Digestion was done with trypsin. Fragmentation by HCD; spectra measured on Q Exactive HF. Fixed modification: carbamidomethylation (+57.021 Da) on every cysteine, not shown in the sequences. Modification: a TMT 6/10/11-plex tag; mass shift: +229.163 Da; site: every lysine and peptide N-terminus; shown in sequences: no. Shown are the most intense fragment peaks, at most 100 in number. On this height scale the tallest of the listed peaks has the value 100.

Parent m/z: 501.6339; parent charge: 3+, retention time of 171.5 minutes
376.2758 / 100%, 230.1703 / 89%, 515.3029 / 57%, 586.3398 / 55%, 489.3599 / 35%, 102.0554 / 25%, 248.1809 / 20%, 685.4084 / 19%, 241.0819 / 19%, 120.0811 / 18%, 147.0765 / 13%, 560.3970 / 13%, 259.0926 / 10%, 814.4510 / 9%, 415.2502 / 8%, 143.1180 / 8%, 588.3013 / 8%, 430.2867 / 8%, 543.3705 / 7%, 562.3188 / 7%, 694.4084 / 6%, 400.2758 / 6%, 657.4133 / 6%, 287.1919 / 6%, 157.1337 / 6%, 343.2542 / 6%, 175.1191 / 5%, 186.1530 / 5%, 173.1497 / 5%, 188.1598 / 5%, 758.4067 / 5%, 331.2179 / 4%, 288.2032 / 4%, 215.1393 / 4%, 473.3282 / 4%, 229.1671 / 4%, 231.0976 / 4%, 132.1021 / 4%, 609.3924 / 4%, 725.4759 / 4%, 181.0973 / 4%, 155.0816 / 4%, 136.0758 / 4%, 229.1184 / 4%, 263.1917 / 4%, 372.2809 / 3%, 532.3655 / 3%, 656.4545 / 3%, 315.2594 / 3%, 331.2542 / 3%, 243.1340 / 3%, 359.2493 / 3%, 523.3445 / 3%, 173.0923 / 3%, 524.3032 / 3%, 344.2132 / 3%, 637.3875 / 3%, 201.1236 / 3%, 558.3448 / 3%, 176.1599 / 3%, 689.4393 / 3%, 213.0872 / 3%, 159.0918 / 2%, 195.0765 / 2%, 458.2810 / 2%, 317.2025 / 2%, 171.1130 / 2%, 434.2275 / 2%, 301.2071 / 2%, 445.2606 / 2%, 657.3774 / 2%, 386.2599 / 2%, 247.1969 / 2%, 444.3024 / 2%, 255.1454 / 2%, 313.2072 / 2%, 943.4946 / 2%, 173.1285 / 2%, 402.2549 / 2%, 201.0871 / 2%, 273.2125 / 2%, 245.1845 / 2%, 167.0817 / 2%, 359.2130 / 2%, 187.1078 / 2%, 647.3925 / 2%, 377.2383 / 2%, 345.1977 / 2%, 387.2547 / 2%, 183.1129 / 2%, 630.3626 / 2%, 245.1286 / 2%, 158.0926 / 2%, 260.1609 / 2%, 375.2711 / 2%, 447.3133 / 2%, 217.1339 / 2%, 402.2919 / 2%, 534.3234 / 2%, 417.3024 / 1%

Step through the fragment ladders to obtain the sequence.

From precursor m/z 501.6339 and charge 3+, the neutral mass comes to 1501.880 Da.

y ladder (C-terminus first), start = water + proton (19.018):
y1 376.2758: +357.2580 = K(+229.16)
y2 489.3599: +113.0841 = L/I
y3 560.3970: +71.0371 = A
y4 689.4393: +129.0423 = E
From: last y ion; to: whole peptide (MH+); difference: 813.45 = unidentified residues

Reading from the N-terminal end, the b series starts at a proton (1.007):
b1 287.1919: +286.1846 = G with the terminal +229.16
b2 400.2758: +113.0839 = L/I
b3 515.3029: +115.0271 = D
b4 586.3398: +71.0369 = A
b5 685.4084: +99.0686 = V
b6 814.4510: +129.0426 = E
b7 943.4946: +129.0436 = E
Taking water and the last b ion from MH+ leaves 541.38 = unidentified residues

Match: GLDAVEEALK, calculated mass 1501.876 Da. The ladders do not distinguish L from I.

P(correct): 0.99
Peak identities: y1 376.28; y2 489.36; y2++ 245.18; y3 560.40; y4 689.44; b1 287.19; b2 400.28; b3 515.30; b4 586.34; b5 685.41; b6 814.45; b7 943.49; y1-NH3 359.25; y3-NH3 543.37; a2 372.28; a4 558.34; a5 657.41; internal AV-CO 143.12; internal AV 171.11; internal EA-CO 173.09; internal EA 201.09; internal LD-CO 201.12; internal LD 229.12; internal EE-CO 231.10; internal EE-H2O 241.08; internal EE 259.09; E immonium 102.06; tag ion 230.17